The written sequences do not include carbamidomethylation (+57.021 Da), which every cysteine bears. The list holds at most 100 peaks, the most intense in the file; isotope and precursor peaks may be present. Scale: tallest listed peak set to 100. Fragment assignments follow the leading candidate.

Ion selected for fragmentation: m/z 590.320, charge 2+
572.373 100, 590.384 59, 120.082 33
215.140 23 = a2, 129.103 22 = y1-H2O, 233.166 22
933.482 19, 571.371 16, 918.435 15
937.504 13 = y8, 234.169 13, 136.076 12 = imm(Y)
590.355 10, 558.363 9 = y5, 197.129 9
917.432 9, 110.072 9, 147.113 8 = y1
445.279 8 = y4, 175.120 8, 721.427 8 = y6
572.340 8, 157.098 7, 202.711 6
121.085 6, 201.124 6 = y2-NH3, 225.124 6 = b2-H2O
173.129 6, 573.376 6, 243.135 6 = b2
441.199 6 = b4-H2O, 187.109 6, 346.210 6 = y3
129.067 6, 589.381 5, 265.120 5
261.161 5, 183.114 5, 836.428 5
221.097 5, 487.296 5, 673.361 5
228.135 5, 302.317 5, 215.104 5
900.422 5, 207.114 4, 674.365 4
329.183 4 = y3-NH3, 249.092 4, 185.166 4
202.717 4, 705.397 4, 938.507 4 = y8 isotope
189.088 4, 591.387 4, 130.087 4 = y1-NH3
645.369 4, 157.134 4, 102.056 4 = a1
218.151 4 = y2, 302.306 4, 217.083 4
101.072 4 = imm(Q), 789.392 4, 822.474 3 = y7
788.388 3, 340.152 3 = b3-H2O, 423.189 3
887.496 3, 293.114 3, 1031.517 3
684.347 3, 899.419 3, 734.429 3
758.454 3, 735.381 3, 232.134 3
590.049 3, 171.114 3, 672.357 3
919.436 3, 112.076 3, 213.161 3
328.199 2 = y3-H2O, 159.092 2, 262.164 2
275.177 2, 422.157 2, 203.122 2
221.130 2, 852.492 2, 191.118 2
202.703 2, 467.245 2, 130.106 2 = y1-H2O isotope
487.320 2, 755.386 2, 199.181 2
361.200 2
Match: EIDTYIVQAK (0.99)
Mods: none
Molecular formula: C53H86N12O18
Calculated monoisotopic mass: 1178.6183 Da
Explained intensity: 23%
Cleavages seen: 8 of 9
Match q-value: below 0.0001
Precursor neutral mass: 1178.625 Da
Order not shown by the fragments: E1-I2

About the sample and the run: The sample comes from Bos taurus. Conditions of this sample: material: in vitro matured oocytes (pool of 200). Protein cleavage by trypsin. Mass spectrometer: Q Exactive.